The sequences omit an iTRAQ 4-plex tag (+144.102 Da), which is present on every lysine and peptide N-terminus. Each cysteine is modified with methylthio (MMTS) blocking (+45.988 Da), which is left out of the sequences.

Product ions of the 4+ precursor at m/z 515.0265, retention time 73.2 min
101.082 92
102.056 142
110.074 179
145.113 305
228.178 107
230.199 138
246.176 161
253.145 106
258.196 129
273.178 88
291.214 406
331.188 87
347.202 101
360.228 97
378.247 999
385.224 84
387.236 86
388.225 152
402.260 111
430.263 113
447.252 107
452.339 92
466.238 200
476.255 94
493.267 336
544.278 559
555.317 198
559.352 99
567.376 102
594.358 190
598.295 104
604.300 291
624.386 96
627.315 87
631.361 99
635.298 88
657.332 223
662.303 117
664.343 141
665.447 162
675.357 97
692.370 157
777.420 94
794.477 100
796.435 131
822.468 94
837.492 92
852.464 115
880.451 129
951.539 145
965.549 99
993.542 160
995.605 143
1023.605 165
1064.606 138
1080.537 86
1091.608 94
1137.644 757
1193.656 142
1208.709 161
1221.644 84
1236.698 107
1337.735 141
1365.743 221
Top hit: INGDIRPLNVEAQDSK (prob. 99%)
Modifications: only the fixed ones
Formula: C82[13C]6H149N25[15N]2O29
Error: -18.8 ppm
Bond coverage: 9 of 15
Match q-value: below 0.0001
Precursor neutral mass: 2056.077 Da
Ions assigned:
101.082 92 unassigned
102.056 142 E immonium
110.074 179 unassigned
145.113 305 unassigned
228.178 107 unassigned
230.199 138 a1
246.176 161 unassigned
253.145 106 unassigned
258.196 129 b1
273.178 88 unassigned
291.214 406 y1
331.188 87 unassigned
347.202 101 unassigned
360.228 97 unassigned
378.247 999 y2
385.224 84 unassigned
387.236 86 unassigned
388.225 152 unassigned
402.260 111 unassigned
430.263 113 unassigned
447.252 107 b7-NH3++
452.339 92 unassigned
466.238 200 unassigned
476.255 94 y3-NH3
493.267 336 y3
544.278 559 b4
555.317 198 unassigned
559.352 99 unassigned
567.376 102 unassigned
594.358 190 unassigned
598.295 104 unassigned
604.300 291 y4-NH3
624.386 96 unassigned
627.315 87 unassigned
631.361 99 unassigned
635.298 88 unassigned
657.332 223 unassigned
662.303 117 unassigned
664.343 141 unassigned
665.447 162 unassigned
675.357 97 unassigned
692.370 157 y5
777.420 94 unassigned
794.477 100 unassigned
796.435 131 b6-NH3
822.468 94 unassigned
837.492 92 unassigned
852.464 115 unassigned
880.451 129 unassigned
951.539 145 unassigned
965.549 99 unassigned
993.542 160 unassigned
995.605 143 a8
1023.605 165 b8
1064.606 138 unassigned
1080.537 86 unassigned
1091.608 94 unassigned
1137.644 757 b9
1193.656 142 unassigned
1208.709 161 a10
1221.644 84 unassigned
1236.698 107 b10
1337.735 141 unassigned
1365.743 221 b11

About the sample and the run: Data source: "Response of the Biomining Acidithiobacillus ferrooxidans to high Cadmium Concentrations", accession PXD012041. The analysed material came from Acidithiobacillus ferrooxidans ATCC 53993. Experimental condition: strain: ATCC 53993; material: cells; itraq mix: control (114), adapted to 100 mM CdSO4 (115), 60 min shock in 75 mM CdSO4 (116). Digest: trypsin. Tandem mass spectra were obtained on TripleTOF 5600.